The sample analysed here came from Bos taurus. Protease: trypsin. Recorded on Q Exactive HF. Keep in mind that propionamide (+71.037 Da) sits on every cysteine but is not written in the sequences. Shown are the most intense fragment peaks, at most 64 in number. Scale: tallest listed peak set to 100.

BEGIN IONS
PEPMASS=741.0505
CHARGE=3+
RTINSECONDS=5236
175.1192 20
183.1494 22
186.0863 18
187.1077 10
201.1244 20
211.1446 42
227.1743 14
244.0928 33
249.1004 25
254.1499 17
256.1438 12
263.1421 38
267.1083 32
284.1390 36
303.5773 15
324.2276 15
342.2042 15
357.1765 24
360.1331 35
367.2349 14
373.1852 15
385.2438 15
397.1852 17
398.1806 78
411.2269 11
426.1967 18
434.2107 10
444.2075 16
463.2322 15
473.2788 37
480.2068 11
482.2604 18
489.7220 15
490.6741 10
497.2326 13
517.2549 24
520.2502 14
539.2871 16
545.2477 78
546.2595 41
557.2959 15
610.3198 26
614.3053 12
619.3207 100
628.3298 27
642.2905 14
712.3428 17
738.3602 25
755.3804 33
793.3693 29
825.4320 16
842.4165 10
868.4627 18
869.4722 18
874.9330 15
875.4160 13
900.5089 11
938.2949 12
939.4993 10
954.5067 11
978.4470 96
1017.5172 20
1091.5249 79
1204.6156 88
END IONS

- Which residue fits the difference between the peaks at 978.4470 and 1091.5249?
  The observed gap, 113.0779, agrees with the residue mass of leucine or isoleucine (L/I), 113.0841.

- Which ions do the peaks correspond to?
  263.1421 y2+ +LM, 473.2788 y4+ +PL, 1017.5172 y8+, 267.1083 b2+ +HE, 463.2322 b4+ +PV, 520.2502 b5+ +G, 619.3207 b6+ +V, 793.3693 b7+ +C, 397.1852 b7++, 978.4470 b9+ +GQ, 489.7220 b9++, 1091.5249 b10+ +I, 546.2595 b10++, 1204.6156 b11+ +I, 874.9330 b15++, 249.1004 b2-H2O+, 183.1494 int. IP-CO, 186.0863 int. GQ, 211.1446 int. IP, 227.1743 int. II, 254.1499 int. PVG, 256.1438 int. PW-CO, 284.1390 int. PW, 324.2276 int. IIP, 360.1331 int. CGQ, 398.1806 int. PWN, 545.2477 int. PWNF

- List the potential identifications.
  HEPVGVCGQIIPWNFPLLM (99%)

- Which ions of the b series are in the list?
  b2, b4, b5, b6, b7, b9, b10, b11 and b15.

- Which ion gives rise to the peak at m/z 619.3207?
  The peak at m/z 619.3207 belongs to b6+, i.e. the first 6 residues (HEPVGV), charge 1+.

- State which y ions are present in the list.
  y2, y4 and y8.

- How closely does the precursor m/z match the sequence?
  The calculated m/z is 741.0481, so the error is +3.3 ppm.